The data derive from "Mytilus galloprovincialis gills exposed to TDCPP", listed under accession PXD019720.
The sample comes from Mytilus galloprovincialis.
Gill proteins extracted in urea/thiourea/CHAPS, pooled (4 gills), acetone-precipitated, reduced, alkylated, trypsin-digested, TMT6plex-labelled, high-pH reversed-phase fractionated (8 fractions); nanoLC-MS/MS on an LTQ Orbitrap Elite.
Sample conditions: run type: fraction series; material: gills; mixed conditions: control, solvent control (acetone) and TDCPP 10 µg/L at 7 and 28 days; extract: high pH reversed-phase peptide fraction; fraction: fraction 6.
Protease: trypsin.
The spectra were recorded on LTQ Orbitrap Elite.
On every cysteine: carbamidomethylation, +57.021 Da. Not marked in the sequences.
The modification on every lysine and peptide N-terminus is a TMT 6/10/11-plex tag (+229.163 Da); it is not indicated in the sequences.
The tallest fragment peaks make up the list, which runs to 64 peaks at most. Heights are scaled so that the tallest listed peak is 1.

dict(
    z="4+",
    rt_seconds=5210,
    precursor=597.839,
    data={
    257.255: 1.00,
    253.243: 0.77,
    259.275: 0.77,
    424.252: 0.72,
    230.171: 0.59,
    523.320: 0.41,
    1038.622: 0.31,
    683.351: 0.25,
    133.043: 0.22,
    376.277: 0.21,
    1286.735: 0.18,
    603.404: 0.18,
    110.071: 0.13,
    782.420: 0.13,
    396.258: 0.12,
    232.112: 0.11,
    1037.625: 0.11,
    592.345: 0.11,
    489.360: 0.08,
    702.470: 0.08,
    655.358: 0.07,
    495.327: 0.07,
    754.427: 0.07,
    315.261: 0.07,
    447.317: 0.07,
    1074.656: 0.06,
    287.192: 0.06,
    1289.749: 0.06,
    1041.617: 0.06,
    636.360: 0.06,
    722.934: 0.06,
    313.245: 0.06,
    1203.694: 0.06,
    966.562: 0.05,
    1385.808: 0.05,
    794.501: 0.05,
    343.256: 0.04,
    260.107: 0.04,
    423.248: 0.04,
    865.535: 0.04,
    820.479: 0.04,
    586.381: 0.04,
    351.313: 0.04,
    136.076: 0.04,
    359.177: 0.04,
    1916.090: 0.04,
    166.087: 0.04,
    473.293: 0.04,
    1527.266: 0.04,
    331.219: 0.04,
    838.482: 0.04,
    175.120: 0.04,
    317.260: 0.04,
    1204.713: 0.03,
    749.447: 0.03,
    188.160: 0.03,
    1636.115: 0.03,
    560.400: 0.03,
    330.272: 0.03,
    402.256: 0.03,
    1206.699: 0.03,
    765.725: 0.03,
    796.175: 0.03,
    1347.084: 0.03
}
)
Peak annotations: 110.07: imm(H), 133.04: imm(C(cam)), 230.17: tag ion, 287.19: b1, 359.18: int VCV, 376.28: y1, 396.26: a2, 424.25: b2, 489.36: y2, 495.33: a3, 523.32: b3, 586.38: y3-NH3, 603.40: y3, 655.36: a4, 683.35: b4, 702.47: y4, 754.43: y9++, 782.42: b5
Match: GHVCVVM(+15.99)EGDKVNLK, 0.99
PTMs: oxidation on M7; Formula: C95[13C]12H181N24[15N]3O29S2; Cleavages seen: 10 of 14; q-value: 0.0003; Species: Mytilus galloprovincialis; Measured neutral mass: 2387.327 Da